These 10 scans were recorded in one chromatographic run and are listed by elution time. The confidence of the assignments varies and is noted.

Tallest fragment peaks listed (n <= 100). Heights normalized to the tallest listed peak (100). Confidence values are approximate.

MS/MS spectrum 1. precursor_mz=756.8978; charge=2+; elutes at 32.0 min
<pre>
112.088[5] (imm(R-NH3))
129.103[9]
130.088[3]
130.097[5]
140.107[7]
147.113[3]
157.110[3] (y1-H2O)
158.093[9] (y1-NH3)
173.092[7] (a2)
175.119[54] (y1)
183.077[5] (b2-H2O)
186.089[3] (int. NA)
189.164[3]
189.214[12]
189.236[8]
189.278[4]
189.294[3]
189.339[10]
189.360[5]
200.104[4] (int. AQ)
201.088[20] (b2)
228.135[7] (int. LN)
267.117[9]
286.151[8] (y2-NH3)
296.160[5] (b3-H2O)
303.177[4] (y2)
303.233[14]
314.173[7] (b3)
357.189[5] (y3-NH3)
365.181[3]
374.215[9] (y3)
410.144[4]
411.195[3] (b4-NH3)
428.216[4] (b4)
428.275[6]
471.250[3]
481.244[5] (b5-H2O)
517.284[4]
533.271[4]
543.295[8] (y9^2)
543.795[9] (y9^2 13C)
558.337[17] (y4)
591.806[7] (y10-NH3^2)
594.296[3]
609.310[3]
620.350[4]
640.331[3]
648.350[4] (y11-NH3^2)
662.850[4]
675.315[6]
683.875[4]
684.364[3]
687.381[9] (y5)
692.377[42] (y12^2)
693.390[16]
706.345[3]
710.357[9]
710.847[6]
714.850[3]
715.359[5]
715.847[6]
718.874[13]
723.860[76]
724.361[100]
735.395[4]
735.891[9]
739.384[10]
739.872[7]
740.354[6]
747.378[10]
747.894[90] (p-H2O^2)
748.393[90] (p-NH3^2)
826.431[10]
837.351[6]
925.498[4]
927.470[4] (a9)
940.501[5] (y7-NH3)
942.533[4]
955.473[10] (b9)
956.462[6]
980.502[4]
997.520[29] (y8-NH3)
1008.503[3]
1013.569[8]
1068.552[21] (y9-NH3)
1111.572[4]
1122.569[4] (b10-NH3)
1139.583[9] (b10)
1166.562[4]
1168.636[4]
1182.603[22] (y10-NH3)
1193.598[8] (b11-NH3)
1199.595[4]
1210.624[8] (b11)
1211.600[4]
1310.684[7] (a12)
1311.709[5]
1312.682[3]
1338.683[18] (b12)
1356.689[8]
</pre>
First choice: EALNAGNREK(+56.03)AQR
Certainty: 90%
Bonds covered: 9 of 12
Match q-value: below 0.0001
Observed mass: 1511.781 Da

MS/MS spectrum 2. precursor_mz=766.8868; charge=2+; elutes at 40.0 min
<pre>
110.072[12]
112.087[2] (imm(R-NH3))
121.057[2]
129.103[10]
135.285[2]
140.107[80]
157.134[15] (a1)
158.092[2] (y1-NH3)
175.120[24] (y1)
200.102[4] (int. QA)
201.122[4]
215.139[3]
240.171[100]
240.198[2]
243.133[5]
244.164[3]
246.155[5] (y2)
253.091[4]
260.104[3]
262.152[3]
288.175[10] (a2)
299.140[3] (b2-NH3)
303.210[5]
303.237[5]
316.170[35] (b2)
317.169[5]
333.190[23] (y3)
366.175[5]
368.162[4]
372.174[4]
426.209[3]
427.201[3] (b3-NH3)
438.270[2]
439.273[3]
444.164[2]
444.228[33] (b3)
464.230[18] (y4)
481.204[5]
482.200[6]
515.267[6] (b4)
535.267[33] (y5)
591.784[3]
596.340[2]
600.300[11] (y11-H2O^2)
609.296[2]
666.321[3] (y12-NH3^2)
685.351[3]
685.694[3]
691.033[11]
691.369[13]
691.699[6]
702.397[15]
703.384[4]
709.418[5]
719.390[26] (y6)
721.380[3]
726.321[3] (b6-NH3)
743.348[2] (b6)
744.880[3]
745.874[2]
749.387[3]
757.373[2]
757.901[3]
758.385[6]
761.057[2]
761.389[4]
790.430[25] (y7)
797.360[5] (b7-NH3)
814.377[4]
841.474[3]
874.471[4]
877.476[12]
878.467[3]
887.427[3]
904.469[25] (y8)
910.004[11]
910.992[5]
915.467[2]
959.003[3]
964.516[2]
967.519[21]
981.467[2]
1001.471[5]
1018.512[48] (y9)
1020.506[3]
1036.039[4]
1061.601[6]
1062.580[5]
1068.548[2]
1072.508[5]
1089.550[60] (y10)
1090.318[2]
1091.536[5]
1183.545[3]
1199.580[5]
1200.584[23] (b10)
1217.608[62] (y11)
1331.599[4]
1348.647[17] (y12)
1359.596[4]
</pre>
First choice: K(+56.03)MQANNAK(+56.03)AMSAR
Certainty: 85%
Bonds covered: 12 of 12
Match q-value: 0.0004
Observed mass: 1531.759 Da

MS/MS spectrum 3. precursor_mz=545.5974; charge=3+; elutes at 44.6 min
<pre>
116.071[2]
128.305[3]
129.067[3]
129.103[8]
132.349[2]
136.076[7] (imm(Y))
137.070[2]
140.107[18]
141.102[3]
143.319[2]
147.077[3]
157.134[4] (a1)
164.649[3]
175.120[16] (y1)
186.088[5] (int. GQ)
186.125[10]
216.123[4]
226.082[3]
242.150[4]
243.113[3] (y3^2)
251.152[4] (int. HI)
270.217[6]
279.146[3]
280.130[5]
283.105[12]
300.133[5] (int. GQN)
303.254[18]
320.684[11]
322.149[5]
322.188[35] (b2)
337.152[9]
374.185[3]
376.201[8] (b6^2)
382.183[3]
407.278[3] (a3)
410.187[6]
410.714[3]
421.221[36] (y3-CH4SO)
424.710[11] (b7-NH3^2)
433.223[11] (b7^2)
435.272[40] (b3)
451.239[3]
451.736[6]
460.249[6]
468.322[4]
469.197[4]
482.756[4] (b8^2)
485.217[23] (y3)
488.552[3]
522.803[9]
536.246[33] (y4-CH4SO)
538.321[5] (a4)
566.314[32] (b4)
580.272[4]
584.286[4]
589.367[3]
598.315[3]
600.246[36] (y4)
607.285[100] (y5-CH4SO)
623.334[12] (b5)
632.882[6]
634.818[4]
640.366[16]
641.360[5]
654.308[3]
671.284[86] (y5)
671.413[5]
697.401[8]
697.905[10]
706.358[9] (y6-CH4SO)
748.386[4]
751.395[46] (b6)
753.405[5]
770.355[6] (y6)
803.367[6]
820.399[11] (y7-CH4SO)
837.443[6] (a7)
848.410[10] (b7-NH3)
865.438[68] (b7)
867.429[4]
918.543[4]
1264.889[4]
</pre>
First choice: K(+56.03)HIMGQNVADYM(+15.99)R
Certainty: 90%
Bonds covered: 10 of 12
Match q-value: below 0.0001
Observed mass: 1633.770 Da

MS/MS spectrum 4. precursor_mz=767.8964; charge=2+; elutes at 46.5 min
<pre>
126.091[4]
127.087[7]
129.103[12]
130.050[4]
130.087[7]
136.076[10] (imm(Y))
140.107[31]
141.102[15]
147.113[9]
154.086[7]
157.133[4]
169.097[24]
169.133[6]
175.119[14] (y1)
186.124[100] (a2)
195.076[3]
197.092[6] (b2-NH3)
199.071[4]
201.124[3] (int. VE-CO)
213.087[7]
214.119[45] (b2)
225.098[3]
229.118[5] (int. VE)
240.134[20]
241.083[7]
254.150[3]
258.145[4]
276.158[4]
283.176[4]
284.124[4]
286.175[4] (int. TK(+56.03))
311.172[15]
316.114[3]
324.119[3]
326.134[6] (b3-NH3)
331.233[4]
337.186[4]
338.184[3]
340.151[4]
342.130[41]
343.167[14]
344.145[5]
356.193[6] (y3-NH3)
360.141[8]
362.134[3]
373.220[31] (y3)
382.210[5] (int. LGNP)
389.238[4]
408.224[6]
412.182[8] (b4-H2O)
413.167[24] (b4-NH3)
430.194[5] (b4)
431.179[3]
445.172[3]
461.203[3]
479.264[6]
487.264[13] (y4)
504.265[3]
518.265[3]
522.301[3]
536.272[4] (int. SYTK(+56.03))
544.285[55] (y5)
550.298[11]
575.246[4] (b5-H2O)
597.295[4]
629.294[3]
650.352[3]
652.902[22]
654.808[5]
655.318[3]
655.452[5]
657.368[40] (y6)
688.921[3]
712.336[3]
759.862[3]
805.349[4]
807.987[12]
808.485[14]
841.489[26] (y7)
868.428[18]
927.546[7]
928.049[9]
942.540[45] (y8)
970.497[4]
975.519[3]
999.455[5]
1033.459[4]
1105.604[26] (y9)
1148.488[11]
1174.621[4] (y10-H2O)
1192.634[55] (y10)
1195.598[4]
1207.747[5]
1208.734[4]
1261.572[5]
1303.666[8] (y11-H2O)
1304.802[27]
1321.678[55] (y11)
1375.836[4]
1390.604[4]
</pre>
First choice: NVESYTK(+56.03)LGNPTR
Certainty: 90%
Bonds covered: 10 of 12
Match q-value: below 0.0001
Observed mass: 1533.778 Da

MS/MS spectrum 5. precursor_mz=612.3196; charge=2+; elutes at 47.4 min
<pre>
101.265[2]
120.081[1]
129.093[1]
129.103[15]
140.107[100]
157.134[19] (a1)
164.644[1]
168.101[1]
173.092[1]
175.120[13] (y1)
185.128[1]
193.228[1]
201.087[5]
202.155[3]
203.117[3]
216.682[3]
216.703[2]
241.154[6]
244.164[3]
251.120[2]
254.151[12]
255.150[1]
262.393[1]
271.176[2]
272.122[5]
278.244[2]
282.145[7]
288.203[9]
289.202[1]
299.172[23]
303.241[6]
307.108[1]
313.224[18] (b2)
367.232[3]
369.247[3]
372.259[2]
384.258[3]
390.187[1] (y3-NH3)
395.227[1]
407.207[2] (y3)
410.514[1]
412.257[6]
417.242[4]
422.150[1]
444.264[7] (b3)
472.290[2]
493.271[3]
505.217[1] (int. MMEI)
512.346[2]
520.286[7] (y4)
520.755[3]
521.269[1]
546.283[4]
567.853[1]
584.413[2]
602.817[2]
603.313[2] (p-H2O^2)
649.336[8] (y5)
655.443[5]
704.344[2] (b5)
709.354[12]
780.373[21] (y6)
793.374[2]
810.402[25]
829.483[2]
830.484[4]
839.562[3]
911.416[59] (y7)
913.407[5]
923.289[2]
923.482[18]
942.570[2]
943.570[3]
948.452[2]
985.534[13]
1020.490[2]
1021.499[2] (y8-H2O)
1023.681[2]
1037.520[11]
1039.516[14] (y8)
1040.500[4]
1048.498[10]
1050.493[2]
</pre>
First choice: K(+56.03)KMMEIMTR
Certainty: 80%
Alternative assignments: (+56.03)-KKMMEIMTR - 10%
Positional isomers that this scan does not fully resolve.
Observed mass: 1222.625 Da

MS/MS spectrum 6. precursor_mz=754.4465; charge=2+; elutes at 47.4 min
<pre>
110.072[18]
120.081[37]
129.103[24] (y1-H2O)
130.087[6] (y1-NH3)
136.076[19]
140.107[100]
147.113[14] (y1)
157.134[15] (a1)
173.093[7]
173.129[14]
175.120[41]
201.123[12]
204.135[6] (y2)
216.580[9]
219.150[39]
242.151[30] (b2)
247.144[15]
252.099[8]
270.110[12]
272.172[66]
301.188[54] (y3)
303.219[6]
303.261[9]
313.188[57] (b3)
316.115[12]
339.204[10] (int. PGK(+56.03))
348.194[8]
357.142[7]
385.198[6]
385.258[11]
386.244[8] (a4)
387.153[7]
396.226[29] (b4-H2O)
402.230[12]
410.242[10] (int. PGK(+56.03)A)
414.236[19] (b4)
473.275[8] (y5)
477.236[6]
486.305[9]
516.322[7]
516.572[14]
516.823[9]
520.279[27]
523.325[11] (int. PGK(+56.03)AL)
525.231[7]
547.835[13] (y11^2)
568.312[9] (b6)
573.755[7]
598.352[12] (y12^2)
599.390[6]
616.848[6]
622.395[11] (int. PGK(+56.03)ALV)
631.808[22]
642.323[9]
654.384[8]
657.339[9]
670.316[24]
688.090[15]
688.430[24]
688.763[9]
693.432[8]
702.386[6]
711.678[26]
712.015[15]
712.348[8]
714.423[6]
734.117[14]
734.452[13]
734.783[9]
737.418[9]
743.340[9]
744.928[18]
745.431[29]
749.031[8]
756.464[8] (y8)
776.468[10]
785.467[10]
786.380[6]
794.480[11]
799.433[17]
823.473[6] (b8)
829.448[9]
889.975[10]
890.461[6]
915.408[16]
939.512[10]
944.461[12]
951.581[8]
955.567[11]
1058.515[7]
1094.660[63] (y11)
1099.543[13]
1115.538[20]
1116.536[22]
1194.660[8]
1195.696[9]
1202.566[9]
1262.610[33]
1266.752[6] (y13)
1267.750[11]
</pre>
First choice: K(+56.03)GATPGK(+56.03)ALVATPGK
Certainty: 90%
Bonds covered: 10 of 14
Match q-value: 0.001
Observed mass: 1506.878 Da

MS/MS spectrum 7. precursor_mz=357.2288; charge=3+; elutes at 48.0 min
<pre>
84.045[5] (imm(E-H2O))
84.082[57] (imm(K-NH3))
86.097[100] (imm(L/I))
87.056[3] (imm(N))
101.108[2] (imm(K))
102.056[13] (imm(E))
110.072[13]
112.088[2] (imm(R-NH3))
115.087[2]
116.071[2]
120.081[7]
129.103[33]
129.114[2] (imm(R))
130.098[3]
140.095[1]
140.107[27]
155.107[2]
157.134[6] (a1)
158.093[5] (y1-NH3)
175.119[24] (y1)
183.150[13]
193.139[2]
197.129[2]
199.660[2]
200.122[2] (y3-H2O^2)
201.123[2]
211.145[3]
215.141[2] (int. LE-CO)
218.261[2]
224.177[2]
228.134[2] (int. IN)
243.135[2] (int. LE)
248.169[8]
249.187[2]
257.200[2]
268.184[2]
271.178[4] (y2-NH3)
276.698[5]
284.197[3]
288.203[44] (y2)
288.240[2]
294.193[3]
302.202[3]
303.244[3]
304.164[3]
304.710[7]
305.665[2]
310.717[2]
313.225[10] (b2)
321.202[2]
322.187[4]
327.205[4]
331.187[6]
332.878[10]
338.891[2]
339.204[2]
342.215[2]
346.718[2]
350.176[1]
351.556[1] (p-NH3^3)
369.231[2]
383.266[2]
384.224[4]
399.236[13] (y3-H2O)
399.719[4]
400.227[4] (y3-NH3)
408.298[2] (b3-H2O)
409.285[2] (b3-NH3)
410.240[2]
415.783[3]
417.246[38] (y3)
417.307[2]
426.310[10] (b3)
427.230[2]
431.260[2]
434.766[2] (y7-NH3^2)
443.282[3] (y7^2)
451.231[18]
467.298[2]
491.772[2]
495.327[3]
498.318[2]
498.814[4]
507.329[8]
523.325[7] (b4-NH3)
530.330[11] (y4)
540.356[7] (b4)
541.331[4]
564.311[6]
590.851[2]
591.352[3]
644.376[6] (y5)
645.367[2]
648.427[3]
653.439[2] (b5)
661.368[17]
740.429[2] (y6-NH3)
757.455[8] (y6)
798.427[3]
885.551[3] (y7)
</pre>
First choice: K(+56.03)KINLELR
Certainty: 60%
Alternative assignments: KK(+56.03)INLELR - 30%
Positional isomers that this scan does not fully resolve.
Observed mass: 1068.665 Da

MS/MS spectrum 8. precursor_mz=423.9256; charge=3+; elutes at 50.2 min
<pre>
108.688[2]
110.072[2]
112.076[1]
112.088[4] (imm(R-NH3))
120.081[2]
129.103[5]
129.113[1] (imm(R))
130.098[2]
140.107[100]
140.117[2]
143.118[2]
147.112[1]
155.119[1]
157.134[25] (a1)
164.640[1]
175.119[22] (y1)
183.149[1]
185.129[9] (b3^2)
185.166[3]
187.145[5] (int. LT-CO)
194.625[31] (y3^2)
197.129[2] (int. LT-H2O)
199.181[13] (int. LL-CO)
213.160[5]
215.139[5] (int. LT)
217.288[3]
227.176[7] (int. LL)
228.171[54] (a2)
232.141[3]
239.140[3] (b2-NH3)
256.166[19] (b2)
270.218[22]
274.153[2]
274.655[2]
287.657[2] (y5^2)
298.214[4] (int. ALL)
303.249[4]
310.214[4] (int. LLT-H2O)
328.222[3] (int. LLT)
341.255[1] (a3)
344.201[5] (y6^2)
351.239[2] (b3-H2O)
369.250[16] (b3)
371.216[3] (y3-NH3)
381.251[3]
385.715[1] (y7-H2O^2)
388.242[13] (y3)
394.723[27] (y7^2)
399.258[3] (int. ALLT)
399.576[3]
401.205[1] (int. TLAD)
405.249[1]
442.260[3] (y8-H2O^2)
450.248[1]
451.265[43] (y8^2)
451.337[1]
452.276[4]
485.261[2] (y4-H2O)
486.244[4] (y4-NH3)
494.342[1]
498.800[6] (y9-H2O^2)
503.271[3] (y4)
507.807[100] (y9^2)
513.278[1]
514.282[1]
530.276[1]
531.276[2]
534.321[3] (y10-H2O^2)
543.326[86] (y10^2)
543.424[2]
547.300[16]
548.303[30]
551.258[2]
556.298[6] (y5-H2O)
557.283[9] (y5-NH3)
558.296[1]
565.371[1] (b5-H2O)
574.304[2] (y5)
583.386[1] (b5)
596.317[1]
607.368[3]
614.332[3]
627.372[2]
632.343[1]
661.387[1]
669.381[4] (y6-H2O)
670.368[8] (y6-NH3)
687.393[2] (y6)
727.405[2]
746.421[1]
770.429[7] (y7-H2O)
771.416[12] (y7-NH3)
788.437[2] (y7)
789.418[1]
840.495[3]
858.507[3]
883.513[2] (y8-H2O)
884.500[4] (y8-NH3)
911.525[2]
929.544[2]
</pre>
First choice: K(+56.03)ALLTLADGRR
Certainty: 85%
Alternative assignments: (+56.03)-KALLTLADGRR - 5%
Positional isomers that this scan does not fully resolve.
Bonds covered: 9 of 10
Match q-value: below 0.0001
Observed mass: 1268.755 Da

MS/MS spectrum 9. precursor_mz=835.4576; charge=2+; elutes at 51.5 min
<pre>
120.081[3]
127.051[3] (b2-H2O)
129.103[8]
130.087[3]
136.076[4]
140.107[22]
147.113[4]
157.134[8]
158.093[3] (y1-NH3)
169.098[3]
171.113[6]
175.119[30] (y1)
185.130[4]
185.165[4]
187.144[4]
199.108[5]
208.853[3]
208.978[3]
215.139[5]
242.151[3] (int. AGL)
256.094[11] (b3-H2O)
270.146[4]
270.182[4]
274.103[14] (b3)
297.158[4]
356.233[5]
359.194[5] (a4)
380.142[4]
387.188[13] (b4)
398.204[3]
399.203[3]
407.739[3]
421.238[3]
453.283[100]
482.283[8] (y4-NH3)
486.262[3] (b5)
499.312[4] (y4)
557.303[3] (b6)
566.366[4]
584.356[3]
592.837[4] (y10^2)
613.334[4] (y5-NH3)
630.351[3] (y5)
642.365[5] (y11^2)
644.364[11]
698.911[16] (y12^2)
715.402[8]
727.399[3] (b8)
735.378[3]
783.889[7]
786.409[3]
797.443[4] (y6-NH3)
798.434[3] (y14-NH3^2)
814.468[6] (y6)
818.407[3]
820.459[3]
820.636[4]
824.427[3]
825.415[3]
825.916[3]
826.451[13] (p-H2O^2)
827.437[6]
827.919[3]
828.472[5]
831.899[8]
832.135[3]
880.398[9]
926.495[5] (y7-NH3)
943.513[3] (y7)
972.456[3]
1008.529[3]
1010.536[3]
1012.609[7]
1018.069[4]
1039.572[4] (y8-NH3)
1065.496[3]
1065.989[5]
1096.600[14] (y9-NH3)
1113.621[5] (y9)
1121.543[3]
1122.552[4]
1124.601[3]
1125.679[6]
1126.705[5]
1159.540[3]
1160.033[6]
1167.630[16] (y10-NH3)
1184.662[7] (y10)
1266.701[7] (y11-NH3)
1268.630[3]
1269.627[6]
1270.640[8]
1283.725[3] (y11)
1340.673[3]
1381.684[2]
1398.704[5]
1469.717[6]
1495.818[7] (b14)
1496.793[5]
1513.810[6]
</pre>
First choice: GSEIVAGLEK(+56.03)MPARR
Certainty: 90%
Bonds covered: 9 of 14
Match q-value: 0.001
Observed mass: 1668.901 Da

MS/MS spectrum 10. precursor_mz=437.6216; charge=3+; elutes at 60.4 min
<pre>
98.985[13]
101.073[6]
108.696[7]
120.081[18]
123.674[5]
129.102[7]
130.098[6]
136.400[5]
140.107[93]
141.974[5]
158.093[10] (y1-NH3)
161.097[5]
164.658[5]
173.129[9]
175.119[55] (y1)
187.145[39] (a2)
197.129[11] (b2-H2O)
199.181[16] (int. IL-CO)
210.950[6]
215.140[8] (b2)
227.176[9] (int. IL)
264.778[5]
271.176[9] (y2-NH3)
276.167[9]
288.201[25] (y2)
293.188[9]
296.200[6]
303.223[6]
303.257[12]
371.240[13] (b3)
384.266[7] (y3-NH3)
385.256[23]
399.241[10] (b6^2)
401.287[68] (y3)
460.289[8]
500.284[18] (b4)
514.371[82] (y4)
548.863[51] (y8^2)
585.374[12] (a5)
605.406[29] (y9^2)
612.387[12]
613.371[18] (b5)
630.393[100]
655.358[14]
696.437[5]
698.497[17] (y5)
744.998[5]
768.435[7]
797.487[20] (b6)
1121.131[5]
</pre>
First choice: TLREIK(+56.03)ILLR
Certainty: 90%
Bonds covered: 9 of 9
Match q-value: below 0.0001
Observed mass: 1309.843 Da

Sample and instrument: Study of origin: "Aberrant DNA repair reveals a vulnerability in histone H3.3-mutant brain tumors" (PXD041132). The origin of the sample is Homo sapiens. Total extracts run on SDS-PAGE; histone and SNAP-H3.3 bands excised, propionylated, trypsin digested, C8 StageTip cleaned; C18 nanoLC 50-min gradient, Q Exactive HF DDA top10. Proteins were digested with trypsin. Instrument used: Q Exactive HF. Fragmentation used: HCD.